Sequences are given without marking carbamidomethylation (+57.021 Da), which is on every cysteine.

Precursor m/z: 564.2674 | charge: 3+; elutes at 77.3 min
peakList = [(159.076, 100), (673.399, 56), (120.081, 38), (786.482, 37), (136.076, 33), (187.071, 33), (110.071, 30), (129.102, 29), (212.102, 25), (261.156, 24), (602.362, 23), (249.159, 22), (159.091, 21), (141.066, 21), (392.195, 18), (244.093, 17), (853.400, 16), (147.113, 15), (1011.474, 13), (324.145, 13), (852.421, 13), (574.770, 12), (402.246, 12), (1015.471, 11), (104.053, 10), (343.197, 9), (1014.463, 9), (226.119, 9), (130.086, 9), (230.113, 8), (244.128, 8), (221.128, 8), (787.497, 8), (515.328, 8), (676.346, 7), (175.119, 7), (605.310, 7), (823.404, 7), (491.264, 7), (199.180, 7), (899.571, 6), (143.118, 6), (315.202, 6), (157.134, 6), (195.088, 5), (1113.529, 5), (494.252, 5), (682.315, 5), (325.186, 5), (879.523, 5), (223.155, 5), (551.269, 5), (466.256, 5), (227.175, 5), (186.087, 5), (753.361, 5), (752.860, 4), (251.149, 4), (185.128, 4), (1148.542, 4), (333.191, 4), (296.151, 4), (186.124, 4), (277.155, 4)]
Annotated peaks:
* 104.053 = imm M
* 110.071 = imm H
* 120.081 = imm F
* 129.102 = y1-H2O
* 130.086 = y1-NH3
* 147.113 = y1
* 159.076 = a2
* 159.091 = imm W
* 186.087 = internal-AN
* 187.071 = b2
* 195.088 = internal-HG
* 244.093 = b3
* 244.128 = y2-NH3
* 261.156 = y2
* 296.151 = internal-WH-CO
* 324.145 = internal-WH
* 392.195 = y3
* 491.264 = y4
* 494.252 = internal-GLWH
* 574.770 = y10++
* 605.310 = y5
* 676.346 = y6
* 752.860 = y13++
* 753.361 = y13++ M+1
* 1011.474 = y9
* 1148.542 = y10
Ranking:
#1 DAGLWHGMFANVMNK - 99%
Modified residues: none; Monoisotopic mass: 1689.7756 Da; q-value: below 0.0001; From protein: Disco-interacting protein 2 homolog B (DIP2B, Q9P265); Protein's organism: Homo sapiens; Neutral mass: 1689.780 Da; Order not fixed by the main ion series: D1-A2, L4-W5, G7-F9
Apparently also in the isolation window: GTALLASLGLGR, charge 2, m/z 564.84; its peaks: y1 175.119, b3 230.113, b4 343.197, y4 402.246, y5 515.328, y6 602.362, y7 673.399, y8 786.482, y9 899.571

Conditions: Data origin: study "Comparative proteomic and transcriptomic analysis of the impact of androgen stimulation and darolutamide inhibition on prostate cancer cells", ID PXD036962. The sample comes from Homo sapiens. Recorded for this sample: strain: VCaP; material: prostate cancer cell line. Enzyme used for proteolysis: trypsin. Setup: Q Exactive Plus, HCD.